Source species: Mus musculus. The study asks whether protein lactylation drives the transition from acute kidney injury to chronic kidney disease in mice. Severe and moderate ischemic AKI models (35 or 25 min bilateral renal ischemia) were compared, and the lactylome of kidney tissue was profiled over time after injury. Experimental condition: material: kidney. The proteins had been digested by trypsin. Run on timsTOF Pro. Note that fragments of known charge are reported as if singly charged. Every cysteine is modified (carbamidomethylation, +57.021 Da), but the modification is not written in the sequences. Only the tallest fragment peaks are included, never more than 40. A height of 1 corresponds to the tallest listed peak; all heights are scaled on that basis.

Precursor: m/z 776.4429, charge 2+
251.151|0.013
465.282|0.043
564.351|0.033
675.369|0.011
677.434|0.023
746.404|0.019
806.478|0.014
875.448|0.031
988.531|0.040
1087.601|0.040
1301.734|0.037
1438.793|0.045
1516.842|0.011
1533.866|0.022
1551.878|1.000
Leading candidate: LHK(hib)VIEASEIQAK, probability 90%
Modified residues: hydroxyisobutyrylation on K3; Molecular formula: C69H118N18O22; Calculated monoisotopic mass: 1550.8668 Da; Precursor mass error: +2.9 ppm; Intensity explained: 98%; Residues whose order the peaks leave open: S8-K13
Fragment annotation: [(1551.88, "p"), (1438.79, "y12"), (465.28, "b3"), (988.53, "y9"), (1087.60, "y10"), (1301.73, "y11"), (564.35, "b4"), (875.45, "y8"), (677.43, "b5"), (746.40, "y7"), (806.48, "b6"), (251.15, "b2"), (675.37, "y6")]